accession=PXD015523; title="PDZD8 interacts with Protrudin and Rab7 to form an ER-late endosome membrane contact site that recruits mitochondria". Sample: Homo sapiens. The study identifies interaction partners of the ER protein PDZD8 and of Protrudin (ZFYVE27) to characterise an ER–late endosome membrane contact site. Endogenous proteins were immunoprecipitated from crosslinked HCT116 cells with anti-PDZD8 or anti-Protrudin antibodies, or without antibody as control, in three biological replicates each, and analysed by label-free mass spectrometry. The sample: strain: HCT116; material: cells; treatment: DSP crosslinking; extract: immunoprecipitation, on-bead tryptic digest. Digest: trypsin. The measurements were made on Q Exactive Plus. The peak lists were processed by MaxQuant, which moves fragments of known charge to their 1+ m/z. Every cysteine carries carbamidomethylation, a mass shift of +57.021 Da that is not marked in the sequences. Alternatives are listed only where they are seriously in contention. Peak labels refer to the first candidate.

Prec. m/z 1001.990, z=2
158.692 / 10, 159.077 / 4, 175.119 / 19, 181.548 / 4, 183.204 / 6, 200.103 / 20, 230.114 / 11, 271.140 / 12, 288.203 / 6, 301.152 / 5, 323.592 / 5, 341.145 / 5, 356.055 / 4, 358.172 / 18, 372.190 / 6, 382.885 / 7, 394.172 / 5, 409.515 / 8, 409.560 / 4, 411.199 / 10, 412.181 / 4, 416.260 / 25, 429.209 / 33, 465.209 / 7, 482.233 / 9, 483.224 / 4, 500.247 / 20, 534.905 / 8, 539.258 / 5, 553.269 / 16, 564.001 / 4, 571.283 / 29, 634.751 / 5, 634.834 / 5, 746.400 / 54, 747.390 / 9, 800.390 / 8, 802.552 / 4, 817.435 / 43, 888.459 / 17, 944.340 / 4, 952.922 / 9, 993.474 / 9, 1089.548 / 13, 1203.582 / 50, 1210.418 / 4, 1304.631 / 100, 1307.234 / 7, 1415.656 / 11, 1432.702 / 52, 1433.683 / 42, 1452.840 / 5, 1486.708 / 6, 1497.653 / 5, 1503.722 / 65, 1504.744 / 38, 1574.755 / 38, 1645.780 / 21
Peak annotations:
m/z 175.119: y1
m/z 288.203: y2
m/z 1304.631: y11
m/z 1432.702: y12
m/z 571.283: b5
m/z 1415.656: y12-NH3
m/z 553.269: b5-H2O
m/z 993.474: parent-NH3++
m/z 271.140: int VNG
Candidate: DRELGQCVNGDSRVELR (prob. 90%)
Mods: only the fixed ones
Elemental formula: C79H135N29O30S
Calculated mass: 2001.9650 Da
Cleavages seen: 4 of 16
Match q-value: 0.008
Source protein: Pleckstrin homology domain-containing family A member 7 (PLEKHA7, Q6IQ23)
Location: 966-982